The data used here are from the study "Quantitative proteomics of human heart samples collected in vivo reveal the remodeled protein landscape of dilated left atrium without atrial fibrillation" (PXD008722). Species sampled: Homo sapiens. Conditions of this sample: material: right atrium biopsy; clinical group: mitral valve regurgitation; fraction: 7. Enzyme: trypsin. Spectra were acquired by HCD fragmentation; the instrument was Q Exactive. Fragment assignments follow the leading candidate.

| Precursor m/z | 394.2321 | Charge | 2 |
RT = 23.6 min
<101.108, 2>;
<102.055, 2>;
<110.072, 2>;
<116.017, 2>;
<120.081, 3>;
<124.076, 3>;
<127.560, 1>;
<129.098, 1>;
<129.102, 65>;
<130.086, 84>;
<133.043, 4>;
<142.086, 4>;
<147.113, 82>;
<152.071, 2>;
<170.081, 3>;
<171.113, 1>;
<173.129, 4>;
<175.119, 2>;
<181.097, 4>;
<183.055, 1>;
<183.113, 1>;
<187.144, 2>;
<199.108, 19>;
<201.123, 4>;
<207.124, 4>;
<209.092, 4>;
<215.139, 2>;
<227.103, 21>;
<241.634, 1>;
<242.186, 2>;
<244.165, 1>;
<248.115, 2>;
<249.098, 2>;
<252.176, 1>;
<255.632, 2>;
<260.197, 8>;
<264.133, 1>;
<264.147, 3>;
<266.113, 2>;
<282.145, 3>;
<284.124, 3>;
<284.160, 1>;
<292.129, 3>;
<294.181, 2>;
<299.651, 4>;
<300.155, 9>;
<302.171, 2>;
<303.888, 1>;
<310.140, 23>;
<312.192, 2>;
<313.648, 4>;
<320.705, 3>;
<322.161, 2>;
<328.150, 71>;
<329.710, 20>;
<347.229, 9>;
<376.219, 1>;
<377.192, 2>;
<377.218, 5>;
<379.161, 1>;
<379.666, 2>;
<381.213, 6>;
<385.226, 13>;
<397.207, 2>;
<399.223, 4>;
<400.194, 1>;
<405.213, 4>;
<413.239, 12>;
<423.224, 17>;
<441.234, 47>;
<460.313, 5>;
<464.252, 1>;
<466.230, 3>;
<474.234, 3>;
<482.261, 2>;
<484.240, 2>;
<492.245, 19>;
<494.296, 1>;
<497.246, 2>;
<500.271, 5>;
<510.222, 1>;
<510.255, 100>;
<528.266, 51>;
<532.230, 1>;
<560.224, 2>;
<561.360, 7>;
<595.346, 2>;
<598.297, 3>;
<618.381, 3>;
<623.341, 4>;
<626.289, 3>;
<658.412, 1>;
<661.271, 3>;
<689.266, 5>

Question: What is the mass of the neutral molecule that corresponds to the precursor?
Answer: M = (m/z − 1.00728) × 2 = 786.450 Da.

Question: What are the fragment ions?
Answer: 147.113 is y1, 260.197 is y2, 347.229 is y3, 460.313 is y4, 561.360 is y5, 658.412 is y6, 329.710 is y6++, 227.103 is b2, 328.150 is b3, 441.234 is b4, 528.266 is b5, 129.102 is y1-H2O, 130.086 is y1-NH3, 242.186 is y2-H2O, 320.705 is y6-H2O++, 209.092 is b2-H2O, 310.140 is b3-H2O, 423.224 is b4-H2O, 510.255 is b5-H2O, 623.341 is b6-H2O, 102.055 is a1, 199.108 is a2, 300.155 is a3, 413.239 is a4, 500.271 is a5, 385.226 is parent-H2O++, 173.129 is internal LS-CO, 183.113 is internal LS-H2O, 187.144 is internal TL-CO, 201.123 is internal LS, 215.139 is internal TL, 284.160 is internal TLS-H2O, 294.181 is internal PTL-H2O, 302.171 is internal TLS, 312.192 is internal PTL, 399.223 is internal PTLS, 101.108 is imm K

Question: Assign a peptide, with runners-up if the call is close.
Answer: {"EPTLSLK": 0.99}

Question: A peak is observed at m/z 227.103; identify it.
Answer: Ion: b2. m/z: 227.103. Corresponds to the first 2 residues (EP), charge 1+.

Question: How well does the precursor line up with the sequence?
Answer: The mass error is +1.2 ppm, as the calculated m/z is 394.2316.